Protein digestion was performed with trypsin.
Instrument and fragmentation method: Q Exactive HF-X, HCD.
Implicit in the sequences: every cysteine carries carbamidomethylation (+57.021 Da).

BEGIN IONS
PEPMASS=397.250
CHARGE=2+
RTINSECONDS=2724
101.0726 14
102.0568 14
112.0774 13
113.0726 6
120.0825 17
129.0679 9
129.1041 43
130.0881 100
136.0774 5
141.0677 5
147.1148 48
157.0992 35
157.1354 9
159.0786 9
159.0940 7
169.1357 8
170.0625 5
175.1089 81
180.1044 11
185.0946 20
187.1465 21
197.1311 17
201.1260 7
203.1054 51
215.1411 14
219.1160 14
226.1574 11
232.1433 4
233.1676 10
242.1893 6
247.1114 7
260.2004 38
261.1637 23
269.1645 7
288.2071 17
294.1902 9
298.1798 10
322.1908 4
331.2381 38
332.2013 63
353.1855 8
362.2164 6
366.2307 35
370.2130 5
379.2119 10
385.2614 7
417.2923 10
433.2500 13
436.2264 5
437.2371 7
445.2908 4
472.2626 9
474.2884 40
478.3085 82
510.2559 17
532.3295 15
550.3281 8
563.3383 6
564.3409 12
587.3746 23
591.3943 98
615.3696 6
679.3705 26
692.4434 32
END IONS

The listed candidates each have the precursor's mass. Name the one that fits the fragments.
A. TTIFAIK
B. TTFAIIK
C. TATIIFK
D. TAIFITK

A (TTIFAIK).

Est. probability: 99%
Peaks accounted for: y1 at 147.11; y2 at 260.20; y3 at 331.24; y4 at 478.31; y5 at 591.39; y6 at 692.44; b2 at 203.11; y1-H2O at 129.10; y1-NH3 at 130.09; y2-H2O at 242.19; b2-H2O at 185.09; b3-H2O at 298.18; a2 at 175.11; internal TI-CO at 187.15; internal TI-H2O at 197.13; internal TI at 215.14; internal FA at 219.12; internal IF-CO at 233.17; internal IF at 261.16; internal IFA at 332.20; internal TIFA at 433.25; imm F at 120.08